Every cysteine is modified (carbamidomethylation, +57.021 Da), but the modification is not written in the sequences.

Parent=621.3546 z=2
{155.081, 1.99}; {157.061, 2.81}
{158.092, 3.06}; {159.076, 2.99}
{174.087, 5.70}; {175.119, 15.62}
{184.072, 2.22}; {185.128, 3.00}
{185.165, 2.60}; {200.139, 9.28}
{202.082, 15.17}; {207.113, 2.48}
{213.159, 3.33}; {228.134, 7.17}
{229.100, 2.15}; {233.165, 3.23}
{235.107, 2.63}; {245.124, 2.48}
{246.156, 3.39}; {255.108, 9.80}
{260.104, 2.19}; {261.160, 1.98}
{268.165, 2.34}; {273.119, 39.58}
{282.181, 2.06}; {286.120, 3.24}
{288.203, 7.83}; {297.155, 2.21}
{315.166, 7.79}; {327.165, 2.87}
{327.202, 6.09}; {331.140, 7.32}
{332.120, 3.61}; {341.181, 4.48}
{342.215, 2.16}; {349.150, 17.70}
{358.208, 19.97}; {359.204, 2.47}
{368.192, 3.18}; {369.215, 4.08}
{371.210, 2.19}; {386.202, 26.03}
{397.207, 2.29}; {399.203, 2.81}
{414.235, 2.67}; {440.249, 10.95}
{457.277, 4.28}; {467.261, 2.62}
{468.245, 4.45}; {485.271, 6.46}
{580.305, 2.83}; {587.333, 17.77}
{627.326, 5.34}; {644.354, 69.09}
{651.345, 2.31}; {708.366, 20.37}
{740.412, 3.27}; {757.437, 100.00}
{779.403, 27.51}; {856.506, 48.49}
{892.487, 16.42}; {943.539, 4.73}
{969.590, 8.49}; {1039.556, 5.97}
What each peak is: {"155.081": "int GP", "158.092": "y1-NH3", "159.076": "b2", "175.119": "y1", "185.128": "int LA", "185.165": "int LV-CO", "200.139": "int NL-CO", "213.159": "int LV", "228.134": "int NL", "229.100": "int PM", "245.124": "a3", "246.156": "y2", "255.108": "b3-H2O", "268.165": "int LGP", "273.119": "b3", "286.120": "int GPM", "297.155": "int SNL-H2O", "315.166": "int SNL", "327.202": "int NLV", "342.215": "y3-NH3", "358.208": "a4", "368.192": "b4-H2O", "386.202": "b4", "399.203": "int LGPM", "414.235": "int SNLV", "457.277": "a5", "467.261": "b5-H2O", "468.245": "b5-NH3", "485.271": "b5", "587.333": "y5", "627.326": "y6-NH3", "644.354": "y6", "740.412": "y7-NH3", "757.437": "y7", "856.506": "y8", "969.590": "y9"}
Possible peptides:
1. ASNLVLGPMLAR - firm
Modifications: none | Elemental formula: C54H96N16O15S | Monoisotopic mass: 1240.6962 Da | Precursor mass error: -1.2 ppm | Bonds covered: 8 of 11 | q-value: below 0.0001 | Precursor neutral mass: 1240.695 Da | Order taken from the database: A1-S2, P8-L10
Probable second peptide in the scan: NSFLAGAYELR, 2+, precursor 620.82. Ions: b2 202.082, y2 288.203, b3 349.150, y4 580.305, y5 651.345, y6 708.366, y7 779.403, y8 892.487, y9 1039.556

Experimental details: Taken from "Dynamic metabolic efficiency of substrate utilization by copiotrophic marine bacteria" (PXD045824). Species in the dataset: Alteromonas macleodii and Ruegeria pomeroyi DSS-3. Sample details: strain: DSS-3; material: cells; medium: glucose + acetate. Protease for the digest: trypsin. Spectra were acquired on Orbitrap Fusion.